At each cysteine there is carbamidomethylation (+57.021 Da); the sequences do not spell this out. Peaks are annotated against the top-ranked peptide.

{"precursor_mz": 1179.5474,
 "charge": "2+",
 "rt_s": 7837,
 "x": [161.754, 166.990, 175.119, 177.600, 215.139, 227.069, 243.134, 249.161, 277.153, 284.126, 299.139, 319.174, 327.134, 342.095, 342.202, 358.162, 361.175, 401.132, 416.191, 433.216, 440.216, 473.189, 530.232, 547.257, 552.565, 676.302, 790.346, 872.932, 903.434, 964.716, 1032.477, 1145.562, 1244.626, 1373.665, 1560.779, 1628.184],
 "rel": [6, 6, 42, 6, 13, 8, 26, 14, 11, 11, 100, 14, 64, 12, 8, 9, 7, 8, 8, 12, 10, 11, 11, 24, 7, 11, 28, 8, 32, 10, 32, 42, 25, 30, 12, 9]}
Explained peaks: 175.119 is y1, 215.139 is internal LE-CO, 243.134 is internal LE, 249.161 is internal YL-CO, 277.153 is internal YL, 299.139 is a2, 319.174 is y3, 327.134 is b2, 342.202 is internal EVL, 358.162 is internal LED, 416.191 is y4-NH3, 433.216 is y4, 440.216 is b3, 473.189 is internal LEDD, 530.232 is y5-NH3, 547.257 is y5, 676.302 is y6, 790.346 is y7, 903.434 is y8, 1032.477 is y9, 1145.562 is y10, 1244.626 is y11, 1373.665 is y12
Best hit: YYLEDDSVEVLEINENNSGR
Confidence: confident
Mods: none
Calculated mass: 2357.0659 Da
Precursor mass error: +6.1 ppm
Intensity explained: 84%
Cleavages seen: 13 of 19
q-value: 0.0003
Source protein: RIB72 protein (CHLRE_02g091700v5, Q8LKK4)
Organism: Chlamydomonas reinhardtii
Neutral mass: 2357.080 Da
Residues whose order the peaks leave open: E4-V8, S18-G19

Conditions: Derived from Chlamydomonas reinhardtii. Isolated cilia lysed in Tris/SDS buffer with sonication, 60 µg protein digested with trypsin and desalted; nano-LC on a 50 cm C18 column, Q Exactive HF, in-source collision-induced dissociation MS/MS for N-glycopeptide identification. Sample details: strain: M32; genotype: wild type; material: isolated cilia. Cleavage enzyme: trypsin. The instrument in this experiment was Q Exactive HF; ions were fragmented by HCD.